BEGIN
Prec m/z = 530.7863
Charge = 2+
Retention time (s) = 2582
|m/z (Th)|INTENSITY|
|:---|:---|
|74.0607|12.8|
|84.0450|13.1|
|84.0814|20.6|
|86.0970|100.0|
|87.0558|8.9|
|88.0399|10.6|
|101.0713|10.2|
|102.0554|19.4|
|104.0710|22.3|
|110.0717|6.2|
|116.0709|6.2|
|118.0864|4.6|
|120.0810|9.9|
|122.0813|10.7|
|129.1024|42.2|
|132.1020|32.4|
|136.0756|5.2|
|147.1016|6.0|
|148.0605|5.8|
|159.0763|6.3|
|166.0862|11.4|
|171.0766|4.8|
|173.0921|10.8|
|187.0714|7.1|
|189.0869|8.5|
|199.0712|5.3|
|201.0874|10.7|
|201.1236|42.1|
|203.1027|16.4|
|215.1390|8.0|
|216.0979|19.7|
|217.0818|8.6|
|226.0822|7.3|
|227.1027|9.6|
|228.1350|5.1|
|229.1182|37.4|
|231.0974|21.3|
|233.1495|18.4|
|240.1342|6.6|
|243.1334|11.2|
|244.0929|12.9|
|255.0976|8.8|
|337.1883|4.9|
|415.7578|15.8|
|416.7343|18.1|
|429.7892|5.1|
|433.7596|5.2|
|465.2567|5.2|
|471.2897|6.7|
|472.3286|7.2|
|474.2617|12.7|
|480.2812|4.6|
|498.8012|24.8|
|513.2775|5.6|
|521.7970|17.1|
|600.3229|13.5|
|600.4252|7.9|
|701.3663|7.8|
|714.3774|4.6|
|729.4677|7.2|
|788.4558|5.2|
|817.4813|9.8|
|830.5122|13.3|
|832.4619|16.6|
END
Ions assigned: 132.1020 (y1+); 817.4813 (y7+); 244.0929 (b2+); 714.3774 (b6+); 243.1334 (y2-NH3+); 465.2567 (y8-NH3++); 226.0822 (b2-H2O+); 87.0558 (a1+); 216.0979 (a2+); 471.2897 (internal TQKI); 74.0607 (Imm-T); 84.0450 (Imm-E-H2O); 84.0814 (Imm-K-NH3); 86.0970 (Imm-L/I); 101.0713 (Imm-Q); 102.0554 (Imm-E)
Possible peptides:
1) NETQKISQL - 80%
2) something unlisted - 20%
Measured neutral mass: 1059.558 Da

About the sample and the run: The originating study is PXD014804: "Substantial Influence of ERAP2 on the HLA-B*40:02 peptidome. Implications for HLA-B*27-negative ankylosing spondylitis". Sample source (organism): Homo sapiens. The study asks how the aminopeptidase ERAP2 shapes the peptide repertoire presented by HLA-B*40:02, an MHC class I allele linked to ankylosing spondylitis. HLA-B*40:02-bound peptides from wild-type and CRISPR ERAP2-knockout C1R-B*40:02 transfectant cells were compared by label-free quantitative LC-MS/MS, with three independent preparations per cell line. Recorded for this sample: strain: HMy2.C1R transfected with HLA-B*40:02; material: B lymphoblastoid cells; extract: HLA class I-bound peptides (W6/32 immunoaffinity, acid elution). The spectra come from peptides that were not subjected to protease digestion. Instrument: Q Exactive; fragmentation: HCD.